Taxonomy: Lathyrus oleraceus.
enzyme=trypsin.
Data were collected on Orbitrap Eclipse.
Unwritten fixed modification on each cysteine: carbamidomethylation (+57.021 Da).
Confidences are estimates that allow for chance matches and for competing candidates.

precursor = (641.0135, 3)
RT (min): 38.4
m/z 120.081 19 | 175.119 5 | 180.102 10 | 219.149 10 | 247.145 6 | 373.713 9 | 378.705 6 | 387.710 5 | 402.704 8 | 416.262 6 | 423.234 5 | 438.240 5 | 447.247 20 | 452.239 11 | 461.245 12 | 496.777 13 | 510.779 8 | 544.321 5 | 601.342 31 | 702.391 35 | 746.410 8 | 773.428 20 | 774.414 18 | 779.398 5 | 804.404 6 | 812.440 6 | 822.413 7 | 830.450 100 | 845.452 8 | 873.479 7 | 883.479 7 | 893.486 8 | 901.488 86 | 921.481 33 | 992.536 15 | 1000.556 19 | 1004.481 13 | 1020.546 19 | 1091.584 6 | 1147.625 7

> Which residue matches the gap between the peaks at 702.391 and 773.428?
Observed 71.037, residue mass 71.037, matched to alanine (A).

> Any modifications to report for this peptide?
No modifications to list.

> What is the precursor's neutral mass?
The m/z less the proton mass (1.00728), all multiplied by 3, is 1920.019 Da.

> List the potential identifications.
RKDSSTVFVAGATGQAGIR
How sure: high

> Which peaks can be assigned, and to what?
120.081 immonium F | 175.119 y1 | 219.149 internal VF-CO | 247.145 internal VF | 378.705 b7-H2O^2 | 387.710 b7^2 | 416.262 y4 | 452.239 b8-H2O^2 | 461.245 b8^2 | 510.779 b9^2 | 544.321 y5 | 601.342 y6 | 702.391 y7 | 773.428 y8 | 774.414 b7 | 812.440 y9-H2O | 830.450 y9 | 883.479 y10-H2O | 893.486 a8 | 901.488 y10 | 921.481 b8 | 1000.556 y11 | 1020.546 b9 | 1091.584 b10 | 1147.625 y12

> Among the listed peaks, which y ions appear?
y1, y4, y5, y6, y7, y8, y9, y10, y11 and y12.

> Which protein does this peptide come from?
NAD(P)-binding domain-containing protein (KIW84_075688, A0A9D4ZZT6, Pisum sativum), residues 105 to 123.

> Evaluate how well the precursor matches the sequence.
Calculated m/z: 641.0132; error: +0.5 ppm.